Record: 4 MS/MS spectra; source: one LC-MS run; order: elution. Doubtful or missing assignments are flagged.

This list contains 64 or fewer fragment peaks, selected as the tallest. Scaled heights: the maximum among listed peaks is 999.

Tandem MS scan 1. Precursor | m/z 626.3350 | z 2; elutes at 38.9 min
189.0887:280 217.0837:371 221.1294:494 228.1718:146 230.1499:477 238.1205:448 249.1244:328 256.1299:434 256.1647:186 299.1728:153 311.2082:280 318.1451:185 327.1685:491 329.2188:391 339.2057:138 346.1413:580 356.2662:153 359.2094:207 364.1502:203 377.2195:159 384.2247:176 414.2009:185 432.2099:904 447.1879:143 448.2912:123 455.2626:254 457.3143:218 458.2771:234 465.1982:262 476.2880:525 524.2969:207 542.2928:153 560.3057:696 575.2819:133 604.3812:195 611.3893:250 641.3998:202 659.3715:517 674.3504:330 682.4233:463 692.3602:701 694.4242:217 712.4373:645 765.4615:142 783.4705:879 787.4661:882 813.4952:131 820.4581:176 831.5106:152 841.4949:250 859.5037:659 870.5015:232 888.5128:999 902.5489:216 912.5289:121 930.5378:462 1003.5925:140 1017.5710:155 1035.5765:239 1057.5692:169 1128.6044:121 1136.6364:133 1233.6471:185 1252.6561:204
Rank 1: unidentified

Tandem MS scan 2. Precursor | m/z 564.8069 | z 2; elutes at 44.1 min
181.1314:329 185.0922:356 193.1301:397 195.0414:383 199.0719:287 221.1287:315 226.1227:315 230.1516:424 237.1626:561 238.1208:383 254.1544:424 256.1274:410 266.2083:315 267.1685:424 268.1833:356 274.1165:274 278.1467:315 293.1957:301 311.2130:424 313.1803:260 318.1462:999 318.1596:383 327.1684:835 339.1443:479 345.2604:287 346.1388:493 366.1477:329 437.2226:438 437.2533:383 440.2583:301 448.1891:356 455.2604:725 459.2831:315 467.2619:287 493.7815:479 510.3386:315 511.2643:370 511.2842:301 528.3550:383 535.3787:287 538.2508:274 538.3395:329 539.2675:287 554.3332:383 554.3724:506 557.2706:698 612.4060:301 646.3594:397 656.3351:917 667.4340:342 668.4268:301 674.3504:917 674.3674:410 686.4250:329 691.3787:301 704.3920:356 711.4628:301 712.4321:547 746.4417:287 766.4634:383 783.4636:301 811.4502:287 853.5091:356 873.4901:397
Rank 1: no confident match

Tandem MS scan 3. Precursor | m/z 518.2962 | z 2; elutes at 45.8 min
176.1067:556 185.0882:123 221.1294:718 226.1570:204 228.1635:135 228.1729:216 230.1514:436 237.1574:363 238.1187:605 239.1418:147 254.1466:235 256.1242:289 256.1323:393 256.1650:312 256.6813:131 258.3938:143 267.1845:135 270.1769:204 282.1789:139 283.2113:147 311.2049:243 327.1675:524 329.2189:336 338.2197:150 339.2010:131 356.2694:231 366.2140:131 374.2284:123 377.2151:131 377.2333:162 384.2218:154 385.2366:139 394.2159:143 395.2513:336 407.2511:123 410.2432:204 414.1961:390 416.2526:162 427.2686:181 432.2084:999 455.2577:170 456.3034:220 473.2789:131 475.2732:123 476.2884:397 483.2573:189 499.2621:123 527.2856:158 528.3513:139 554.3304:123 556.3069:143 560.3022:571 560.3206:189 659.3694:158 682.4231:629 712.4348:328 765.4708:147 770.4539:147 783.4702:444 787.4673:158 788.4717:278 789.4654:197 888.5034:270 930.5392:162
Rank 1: no reliable match

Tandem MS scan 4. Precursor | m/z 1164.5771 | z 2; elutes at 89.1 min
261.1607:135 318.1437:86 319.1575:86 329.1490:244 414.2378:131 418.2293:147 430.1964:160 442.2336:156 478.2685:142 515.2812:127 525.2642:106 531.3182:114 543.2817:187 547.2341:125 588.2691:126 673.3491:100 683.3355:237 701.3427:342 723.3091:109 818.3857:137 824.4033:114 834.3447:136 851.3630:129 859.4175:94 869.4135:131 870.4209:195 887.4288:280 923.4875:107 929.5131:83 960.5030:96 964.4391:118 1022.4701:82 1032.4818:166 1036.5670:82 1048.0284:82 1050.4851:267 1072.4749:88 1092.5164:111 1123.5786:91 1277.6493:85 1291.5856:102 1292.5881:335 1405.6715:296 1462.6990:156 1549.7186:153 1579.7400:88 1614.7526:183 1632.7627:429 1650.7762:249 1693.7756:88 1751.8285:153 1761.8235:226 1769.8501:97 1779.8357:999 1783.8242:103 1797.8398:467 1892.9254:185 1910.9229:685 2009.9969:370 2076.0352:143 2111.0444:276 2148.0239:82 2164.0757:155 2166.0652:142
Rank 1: unidentified

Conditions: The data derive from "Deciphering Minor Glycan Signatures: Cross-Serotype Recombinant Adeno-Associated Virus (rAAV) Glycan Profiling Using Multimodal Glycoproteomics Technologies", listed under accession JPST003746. The sample: organism: adeno-associated virus (recombinant vector); strain: AAV serotype 5; material: purified recombinant AAV vector preparation. The protease used was Asp-N. Source instrument: timsTOF fleX MALDI-2.